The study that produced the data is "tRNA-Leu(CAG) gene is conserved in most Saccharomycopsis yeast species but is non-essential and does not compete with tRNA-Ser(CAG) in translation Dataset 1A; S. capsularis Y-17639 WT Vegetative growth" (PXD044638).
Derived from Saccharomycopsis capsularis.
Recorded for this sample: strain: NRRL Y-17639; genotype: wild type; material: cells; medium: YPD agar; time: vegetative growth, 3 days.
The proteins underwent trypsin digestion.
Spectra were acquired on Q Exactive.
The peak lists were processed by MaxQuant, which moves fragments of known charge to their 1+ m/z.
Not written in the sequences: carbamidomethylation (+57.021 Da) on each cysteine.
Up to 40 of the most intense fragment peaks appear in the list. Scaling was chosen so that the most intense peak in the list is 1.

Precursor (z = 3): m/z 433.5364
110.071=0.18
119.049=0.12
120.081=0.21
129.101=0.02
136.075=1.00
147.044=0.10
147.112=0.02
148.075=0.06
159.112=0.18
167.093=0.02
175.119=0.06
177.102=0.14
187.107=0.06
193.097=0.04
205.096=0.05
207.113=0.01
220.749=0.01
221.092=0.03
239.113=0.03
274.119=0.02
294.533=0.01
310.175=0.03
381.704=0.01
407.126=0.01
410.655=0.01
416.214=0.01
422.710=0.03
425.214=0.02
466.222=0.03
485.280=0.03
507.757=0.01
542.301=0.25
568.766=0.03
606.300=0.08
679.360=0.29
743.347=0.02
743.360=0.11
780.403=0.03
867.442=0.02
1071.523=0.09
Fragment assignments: 175.119 = y1+ +R, 606.300 = y5+, 743.360 = y6+ +H, 422.710 = y7++ +T, 466.222 = y8++ +S, 221.092 = b2+ +YG, 485.280 = y4-CH4SO+, 542.301 = y5-CH4SO+, 679.360 = y6-CH4SO+, 867.442 = y8-CH4SO+, 1071.523 = y10-CH4SO+, 193.097 = a2+, 177.102 = internal GF-CO, 205.096 = internal GF, 239.113 = internal TH, 110.071 = imm H, 120.081 = imm F, 136.075 = imm Y
Call: YGFSTHGNLM[Oxidation]R
Match confidence: almost certain, 99%
Modified residues: oxidation on M10; Elemental formula: C56H83N17O17S; Calculated mass: 1297.5874 Da; Precursor mass error: +0.0 ppm; Matched intensity: 76%; Bonds covered: 6 of 10; Protein match: Alpha-mannosidase (DASC09_052720, A0AAV5QSU6); Order not fixed by the main ion series: Y1-G2, G7-M10